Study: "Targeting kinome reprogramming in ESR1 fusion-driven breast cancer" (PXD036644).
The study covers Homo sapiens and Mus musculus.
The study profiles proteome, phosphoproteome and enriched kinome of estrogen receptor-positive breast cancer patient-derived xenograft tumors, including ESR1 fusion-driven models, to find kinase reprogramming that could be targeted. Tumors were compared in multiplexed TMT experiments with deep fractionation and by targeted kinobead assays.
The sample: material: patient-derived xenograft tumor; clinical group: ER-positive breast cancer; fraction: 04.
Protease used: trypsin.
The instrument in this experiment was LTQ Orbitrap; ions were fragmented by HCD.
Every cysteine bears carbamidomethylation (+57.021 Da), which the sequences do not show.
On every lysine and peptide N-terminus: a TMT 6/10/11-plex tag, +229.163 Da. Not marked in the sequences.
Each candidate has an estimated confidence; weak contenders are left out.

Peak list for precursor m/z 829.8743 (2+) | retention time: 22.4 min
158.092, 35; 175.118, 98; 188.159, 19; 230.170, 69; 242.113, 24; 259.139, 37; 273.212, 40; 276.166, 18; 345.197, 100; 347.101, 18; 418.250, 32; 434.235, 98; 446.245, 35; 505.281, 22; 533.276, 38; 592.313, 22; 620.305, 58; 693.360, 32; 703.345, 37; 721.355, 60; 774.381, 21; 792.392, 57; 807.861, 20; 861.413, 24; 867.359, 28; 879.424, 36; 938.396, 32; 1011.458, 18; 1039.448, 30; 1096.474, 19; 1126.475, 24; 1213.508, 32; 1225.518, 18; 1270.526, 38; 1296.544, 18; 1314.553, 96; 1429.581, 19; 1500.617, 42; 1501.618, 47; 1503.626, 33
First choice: DTSSTASCGEGTTR
Assignment confidence: 0.99
Close rivals: nothing close
Modifications: only the fixed ones | Monoisotopic mass: 1657.7416 Da | Intensity explained: 82% | Cleavages seen: 12 of 13 | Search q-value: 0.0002 | Source protein: Nuclear receptor coactivator 3 (Ncoa3, O09000) | Position in protein: 702-715 | Organism: Mus musculus | Neutral mass: 1657.734 Da | Residues whose order the peaks leave open: G11-T12
Peak assignments:
158.092, 35 y1-NH3; 175.118, 98 y1; 188.159, 19 none; 230.170, 69 cleaved tag; 242.113, 24 none; 259.139, 37 y2-NH3; 273.212, 40 none; 276.166, 18 y2; 345.197, 100 b1; 347.101, 18 internal CGE; 418.250, 32 a2; 434.235, 98 y4; 446.245, 35 b2; 505.281, 22 a3; 533.276, 38 b3; 592.313, 22 a4; 620.305, 58 b4; 693.360, 32 a5; 703.345, 37 b5-H2O; 721.355, 60 b5; 774.381, 21 b6-H2O; 792.392, 57 b6; 807.861, 20 none; 861.413, 24 b7-H2O; 867.359, 28 y8; 879.424, 36 b7; 938.396, 32 y9; 1011.458, 18 a8; 1039.448, 30 b8; 1096.474, 19 b9; 1126.475, 24 y11; 1213.508, 32 y12; 1225.518, 18 b10; 1270.526, 38 none; 1296.544, 18 y13-H2O; 1314.553, 96 y13; 1429.581, 19 none; 1500.617, 42 none; 1501.618, 47 none; 1503.626, 33 none